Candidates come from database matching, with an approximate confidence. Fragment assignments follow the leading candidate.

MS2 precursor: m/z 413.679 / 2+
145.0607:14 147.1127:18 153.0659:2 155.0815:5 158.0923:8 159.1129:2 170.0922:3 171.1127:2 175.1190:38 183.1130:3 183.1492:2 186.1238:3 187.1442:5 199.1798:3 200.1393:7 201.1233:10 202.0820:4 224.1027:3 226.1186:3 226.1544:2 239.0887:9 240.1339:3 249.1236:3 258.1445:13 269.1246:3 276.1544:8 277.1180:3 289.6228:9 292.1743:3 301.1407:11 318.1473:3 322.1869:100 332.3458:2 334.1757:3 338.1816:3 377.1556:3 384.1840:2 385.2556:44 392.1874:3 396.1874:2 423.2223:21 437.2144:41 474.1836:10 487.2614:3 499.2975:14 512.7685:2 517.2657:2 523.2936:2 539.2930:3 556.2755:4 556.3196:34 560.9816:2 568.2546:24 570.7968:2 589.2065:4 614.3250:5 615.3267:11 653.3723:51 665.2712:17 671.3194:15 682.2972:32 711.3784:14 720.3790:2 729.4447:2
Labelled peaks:
145.0607 b2
158.0923 y1-NH3
175.1190 y1
322.1869 y2
437.2144 y3
568.2546 y4
665.2712 y5-NH3
682.2972 y5
Interpretation: GSNMDFR (0.99)
Mods: none | Chemical formula: C33H51N11O12S | Calculated monoisotopic mass: 825.3439 Da | Share of listed intensity explained: 40% | Bonds covered: 5 of 6 | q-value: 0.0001

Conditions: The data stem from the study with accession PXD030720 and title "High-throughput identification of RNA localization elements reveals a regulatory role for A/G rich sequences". This one is from Mus musculus. The sample: material: RNA pull-down eluate from differentiated neuronal cell lysate; extract: desthiobiotinylated RNA affinity purification. The peptides result from digestion with trypsin. MS instrument: Q Exactive HF. Fragments with a clear isotope pattern were recalculated as singly charged ions.